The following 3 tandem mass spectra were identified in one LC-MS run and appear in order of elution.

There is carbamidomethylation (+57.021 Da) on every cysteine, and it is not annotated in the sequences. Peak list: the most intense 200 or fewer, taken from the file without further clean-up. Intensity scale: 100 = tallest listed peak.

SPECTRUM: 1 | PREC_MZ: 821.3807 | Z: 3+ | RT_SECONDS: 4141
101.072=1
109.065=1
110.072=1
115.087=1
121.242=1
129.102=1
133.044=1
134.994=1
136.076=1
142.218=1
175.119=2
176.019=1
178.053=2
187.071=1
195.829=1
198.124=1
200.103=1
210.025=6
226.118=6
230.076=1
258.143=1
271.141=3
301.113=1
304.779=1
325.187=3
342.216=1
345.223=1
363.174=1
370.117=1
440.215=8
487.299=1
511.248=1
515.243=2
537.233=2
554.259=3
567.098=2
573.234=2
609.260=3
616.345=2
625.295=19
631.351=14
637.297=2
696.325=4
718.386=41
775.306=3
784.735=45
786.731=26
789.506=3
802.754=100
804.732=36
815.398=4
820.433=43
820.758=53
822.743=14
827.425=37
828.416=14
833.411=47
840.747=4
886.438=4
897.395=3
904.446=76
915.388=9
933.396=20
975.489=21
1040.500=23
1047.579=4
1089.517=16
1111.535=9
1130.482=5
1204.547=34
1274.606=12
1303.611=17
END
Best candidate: VGTSECDLAPQVDNAADSGSAAAVR selected as M+1 (fairly high)
Fragment annotation:
* 101.072 = imm. Q
* 129.102 = a2
* 133.044 = imm. C(cam)
* 175.119 = y1
* 187.071 = internal AD
* 198.124 = internal PQ-CO
* 226.118 = internal PQ
* 230.076 = internal DN
* 258.143 = b3
* 301.113 = internal DNA
* 325.187 = internal PQV
* 345.223 = y3
* 440.215 = internal PQVD
* 487.299 = y5
* 554.259 = internal PQVDN
* 625.295 = internal PQVDNA
* 631.351 = y7
* 718.386 = y8
* 815.398 = y9-H2O
* 833.411 = y9
* 886.438 = y10-H2O
* 904.446 = y10
* 915.388 = b9-H2O
* 933.396 = b9
* 975.489 = y11
* 1089.517 = y12
* 1204.547 = y13
* 1303.611 = y14

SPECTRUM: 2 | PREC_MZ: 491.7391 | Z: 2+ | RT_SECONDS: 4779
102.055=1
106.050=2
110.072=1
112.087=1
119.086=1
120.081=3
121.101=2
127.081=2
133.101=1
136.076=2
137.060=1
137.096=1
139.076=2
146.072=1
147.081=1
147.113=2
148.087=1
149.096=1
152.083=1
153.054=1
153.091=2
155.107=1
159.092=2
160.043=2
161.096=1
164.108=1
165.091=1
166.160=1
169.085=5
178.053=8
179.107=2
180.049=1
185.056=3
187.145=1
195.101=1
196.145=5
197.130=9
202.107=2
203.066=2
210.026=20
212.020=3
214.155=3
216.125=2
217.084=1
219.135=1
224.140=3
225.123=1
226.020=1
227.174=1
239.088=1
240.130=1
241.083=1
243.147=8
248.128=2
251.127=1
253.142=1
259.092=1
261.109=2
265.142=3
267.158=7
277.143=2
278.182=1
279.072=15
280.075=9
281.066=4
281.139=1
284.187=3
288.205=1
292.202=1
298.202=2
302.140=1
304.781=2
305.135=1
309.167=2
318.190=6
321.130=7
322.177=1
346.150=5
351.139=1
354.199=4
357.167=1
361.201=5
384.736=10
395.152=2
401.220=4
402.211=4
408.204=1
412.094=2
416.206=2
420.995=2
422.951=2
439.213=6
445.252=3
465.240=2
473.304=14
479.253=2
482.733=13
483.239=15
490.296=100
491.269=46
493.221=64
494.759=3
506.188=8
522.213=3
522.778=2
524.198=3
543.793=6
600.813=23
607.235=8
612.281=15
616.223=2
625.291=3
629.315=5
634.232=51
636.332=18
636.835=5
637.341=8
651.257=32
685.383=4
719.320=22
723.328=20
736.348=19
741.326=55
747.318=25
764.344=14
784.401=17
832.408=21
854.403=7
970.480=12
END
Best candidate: QLEEELLS, carrying a sodium ion in place of a proton (+21.982 Da) at an undetermined site (fairly high)
Fragment annotation:
* 102.055 = imm. E
* 106.050 = y1
* 214.155 = a2
* 219.135 = y2
* 224.140 = b2-H2O
* 225.123 = b2-NH3
* 465.240 = y4-H2O
* 482.733 = parent-H2O++
* 483.239 = y4
* 612.281 = y5
* 634.232 = b5-NH3
* 651.257 = b5
* 723.328 = y6-H2O
* 736.348 = a6
* 741.326 = y6
* 747.318 = b6-NH3
* 764.344 = b6
* 854.403 = y7

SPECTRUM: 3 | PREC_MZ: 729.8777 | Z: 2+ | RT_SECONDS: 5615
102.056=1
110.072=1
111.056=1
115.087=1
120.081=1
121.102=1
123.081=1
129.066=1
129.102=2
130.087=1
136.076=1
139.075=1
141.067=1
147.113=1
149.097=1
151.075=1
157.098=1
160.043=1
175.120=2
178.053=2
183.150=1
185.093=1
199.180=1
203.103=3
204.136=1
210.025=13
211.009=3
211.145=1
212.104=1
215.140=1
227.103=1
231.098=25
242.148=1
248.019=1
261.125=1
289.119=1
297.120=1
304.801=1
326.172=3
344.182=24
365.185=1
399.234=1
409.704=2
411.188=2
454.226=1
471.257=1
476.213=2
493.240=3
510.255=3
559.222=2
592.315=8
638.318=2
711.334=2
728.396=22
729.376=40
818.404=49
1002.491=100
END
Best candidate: TELLPSPEVQW(diox)K (fairly high)
Fragment annotation:
* 102.056 = imm. E
* 129.102 = y1-H2O
* 130.087 = y1-NH3
* 147.113 = y1
* 157.098 = internal PS-CO
* 183.150 = internal LP-CO
* 185.093 = internal PS
* 203.103 = a2
* 211.145 = internal LP
* 227.103 = internal PE
* 231.098 = b2
* 326.172 = b3-H2O
* 344.182 = b3
* 365.185 = y2
* 409.704 = y6++
* 411.188 = internal PSPE
* 454.226 = internal PEVQ
* 476.213 = y3-NH3
* 493.240 = y3
* 510.255 = internal PSPEV
* 592.315 = y4
* 638.318 = internal PSPEVQ
* 818.404 = y6
* 1002.491 = y8

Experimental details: Species of origin: Chlamydomonas reinhardtii. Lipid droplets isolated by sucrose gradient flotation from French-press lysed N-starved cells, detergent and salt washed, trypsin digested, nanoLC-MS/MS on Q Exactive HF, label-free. Digestion of the proteins employed trypsin. Spectra were acquired on Q Exactive HF.